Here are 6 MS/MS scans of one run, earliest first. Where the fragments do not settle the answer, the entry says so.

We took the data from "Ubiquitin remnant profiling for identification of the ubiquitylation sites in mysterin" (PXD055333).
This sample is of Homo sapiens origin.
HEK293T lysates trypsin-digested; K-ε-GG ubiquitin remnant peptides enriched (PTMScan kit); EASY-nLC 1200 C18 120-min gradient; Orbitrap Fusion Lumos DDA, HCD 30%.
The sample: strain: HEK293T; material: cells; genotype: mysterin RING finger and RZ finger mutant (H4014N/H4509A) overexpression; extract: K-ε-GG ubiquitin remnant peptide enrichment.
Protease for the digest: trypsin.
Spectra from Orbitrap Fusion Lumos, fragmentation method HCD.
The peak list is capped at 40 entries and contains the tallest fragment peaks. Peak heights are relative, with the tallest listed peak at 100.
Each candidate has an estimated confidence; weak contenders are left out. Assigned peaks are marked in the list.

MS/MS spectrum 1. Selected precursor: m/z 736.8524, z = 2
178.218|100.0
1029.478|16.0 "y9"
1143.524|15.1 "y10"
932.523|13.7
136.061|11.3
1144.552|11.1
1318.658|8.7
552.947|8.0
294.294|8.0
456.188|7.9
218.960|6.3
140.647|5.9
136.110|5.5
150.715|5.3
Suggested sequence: SK[GG]NPDDLQEANK
Confidence: 60%
Observed mass: 1471.690 Da

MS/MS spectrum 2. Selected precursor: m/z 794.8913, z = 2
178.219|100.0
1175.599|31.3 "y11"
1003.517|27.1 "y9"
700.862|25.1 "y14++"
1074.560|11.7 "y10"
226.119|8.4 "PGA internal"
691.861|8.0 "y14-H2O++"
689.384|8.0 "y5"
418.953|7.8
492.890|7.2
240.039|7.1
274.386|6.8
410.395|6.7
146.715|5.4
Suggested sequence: MGPGATAGGAEK[GG]SNVK
Confidence: 85%
Close rivals: MGPGATAGGAEKSNVK[GG] (5%)
The fragments leave the site open.
Protein: Ras-related protein Rab-1A (RAB1A, P62820)
Species: Homo sapiens
Observed mass: 1587.768 Da

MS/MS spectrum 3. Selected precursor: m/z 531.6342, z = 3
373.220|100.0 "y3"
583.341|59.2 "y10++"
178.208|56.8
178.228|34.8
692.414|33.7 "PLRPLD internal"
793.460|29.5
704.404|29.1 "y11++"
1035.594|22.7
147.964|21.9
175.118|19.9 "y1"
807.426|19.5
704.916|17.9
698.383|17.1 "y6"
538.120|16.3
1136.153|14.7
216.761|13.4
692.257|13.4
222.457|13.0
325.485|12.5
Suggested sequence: ANK[GG]TPLRPLDPTR
Confidence: 90%
Protein: Eukaryotic translation initiation factor 4 gamma 1 (EIF4G1, Q04637)
Species: Homo sapiens
Observed mass: 1591.881 Da

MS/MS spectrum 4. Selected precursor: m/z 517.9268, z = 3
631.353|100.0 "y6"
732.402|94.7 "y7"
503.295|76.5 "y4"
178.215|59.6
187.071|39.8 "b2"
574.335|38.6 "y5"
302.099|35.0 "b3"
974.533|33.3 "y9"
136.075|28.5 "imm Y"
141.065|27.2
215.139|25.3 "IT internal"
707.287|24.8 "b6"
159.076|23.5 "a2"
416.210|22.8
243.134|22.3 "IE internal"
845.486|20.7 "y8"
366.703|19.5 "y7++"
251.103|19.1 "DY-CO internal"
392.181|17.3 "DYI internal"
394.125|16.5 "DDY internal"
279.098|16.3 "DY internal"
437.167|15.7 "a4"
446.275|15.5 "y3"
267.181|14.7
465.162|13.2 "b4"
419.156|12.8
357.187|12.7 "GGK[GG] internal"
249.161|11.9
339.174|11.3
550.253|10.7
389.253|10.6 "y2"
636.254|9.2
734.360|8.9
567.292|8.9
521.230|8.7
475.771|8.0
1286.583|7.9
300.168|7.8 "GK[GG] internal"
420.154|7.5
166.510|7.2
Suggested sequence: ADDYIEITGAGGK[GG]K
Confidence: 65%
Close rivals: ADDYIEITGAGGKK[GG] (30%)
The fragments leave the site open.
Protein: Deoxynucleoside triphosphate triphosphohydrolase SAMHD1 (SAMHD1, Q9Y3Z3)
Species: Homo sapiens
Observed mass: 1550.759 Da

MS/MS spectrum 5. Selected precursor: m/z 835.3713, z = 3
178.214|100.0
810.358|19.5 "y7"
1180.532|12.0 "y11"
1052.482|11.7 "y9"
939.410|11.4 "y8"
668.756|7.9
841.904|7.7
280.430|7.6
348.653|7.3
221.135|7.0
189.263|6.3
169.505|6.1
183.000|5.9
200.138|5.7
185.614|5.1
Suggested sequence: C[Carbamidomethyl]PFYAAEQDK[GG]GALEGSSC[Carbamidomethyl]PFR
Confidence: 60%
Observed mass: 2503.092 Da

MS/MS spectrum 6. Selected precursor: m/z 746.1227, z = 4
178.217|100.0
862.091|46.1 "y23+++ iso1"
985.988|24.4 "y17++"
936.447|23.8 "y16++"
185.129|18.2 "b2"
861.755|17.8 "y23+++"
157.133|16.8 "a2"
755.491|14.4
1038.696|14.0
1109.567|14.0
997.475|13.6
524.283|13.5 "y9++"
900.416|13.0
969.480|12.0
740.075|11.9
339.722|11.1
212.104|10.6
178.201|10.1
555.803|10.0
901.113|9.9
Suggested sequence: ALVDPGPDFVVC[Carbamidomethyl]DEGHILK[GG]NEASAVSK
Confidence: 50%
Close rivals: ALVDPGPDFVVC[Carbamidomethyl]DEGHILKNEASAVSK[GG] (10%)
The fragments leave the site open.
Observed mass: 2980.462 Da